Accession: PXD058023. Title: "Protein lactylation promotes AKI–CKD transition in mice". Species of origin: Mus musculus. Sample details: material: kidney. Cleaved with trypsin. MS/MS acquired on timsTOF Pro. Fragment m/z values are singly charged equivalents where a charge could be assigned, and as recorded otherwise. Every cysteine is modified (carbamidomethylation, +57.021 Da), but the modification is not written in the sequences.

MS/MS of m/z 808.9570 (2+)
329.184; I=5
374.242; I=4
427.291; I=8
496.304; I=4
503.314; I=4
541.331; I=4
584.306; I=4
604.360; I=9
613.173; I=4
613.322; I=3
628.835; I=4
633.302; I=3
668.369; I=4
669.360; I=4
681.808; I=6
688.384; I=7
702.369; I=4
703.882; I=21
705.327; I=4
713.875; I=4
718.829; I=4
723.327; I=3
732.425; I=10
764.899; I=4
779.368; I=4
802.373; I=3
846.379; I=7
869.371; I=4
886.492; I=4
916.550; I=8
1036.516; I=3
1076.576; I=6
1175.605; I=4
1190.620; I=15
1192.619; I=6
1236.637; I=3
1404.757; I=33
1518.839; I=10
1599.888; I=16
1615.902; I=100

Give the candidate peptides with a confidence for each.
VIK[hydroxyisobutyryl]NCIAQTSAVVK
How sure: probable, 90%

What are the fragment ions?
503.31,y5
604.36,y6
732.43,y7
916.55,y9
1076.58,y10
1190.62,y11
1404.76,y12
427.29,b3
541.33,b4

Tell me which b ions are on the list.
b3 and b4.

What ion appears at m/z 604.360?
At m/z 604.360 the ion is y6, which denotes the last 6 residues (TSAVVK), charge 1+.

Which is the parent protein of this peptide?
Protein MIX23 (Mix23, Q8R3Q6), residues 70 to 83.

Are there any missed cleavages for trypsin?
No site was missed.